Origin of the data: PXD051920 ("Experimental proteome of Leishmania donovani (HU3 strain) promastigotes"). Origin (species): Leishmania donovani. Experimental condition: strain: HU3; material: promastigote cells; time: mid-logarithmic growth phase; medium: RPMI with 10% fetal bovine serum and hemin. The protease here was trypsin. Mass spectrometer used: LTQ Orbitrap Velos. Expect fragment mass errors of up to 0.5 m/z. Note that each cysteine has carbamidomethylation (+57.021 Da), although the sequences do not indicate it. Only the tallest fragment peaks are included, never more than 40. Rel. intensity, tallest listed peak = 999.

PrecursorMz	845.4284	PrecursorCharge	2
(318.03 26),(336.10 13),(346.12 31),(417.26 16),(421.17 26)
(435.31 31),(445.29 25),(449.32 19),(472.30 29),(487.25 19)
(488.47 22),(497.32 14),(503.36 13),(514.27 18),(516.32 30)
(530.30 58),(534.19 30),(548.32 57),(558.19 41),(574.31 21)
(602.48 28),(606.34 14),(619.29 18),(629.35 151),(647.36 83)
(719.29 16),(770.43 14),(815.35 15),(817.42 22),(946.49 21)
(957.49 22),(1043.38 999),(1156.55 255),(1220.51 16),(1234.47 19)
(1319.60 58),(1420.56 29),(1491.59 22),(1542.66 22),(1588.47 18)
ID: VVATYIPEQDYTYK
ID confidence: very strong
PTMs: none | Chemical formula: C79H116N16O25 | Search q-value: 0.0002 | Observed mass: 1688.842 Da | Stretches of unproven order: Q9-D10, Y11-K14
Peak annotations: 516.32 -> b5-H2O+ | 534.19 -> b5+ | 574.31 -> y4+ | 629.35 -> b6-H2O+ | 647.36 -> b6+ | 817.42 -> y6+ | 946.49 -> y7+ | 1043.38 -> y8+ | 1156.55 -> y9+ | 1319.60 -> y10+ | 1420.56 -> y11+ | 1491.59 -> y12+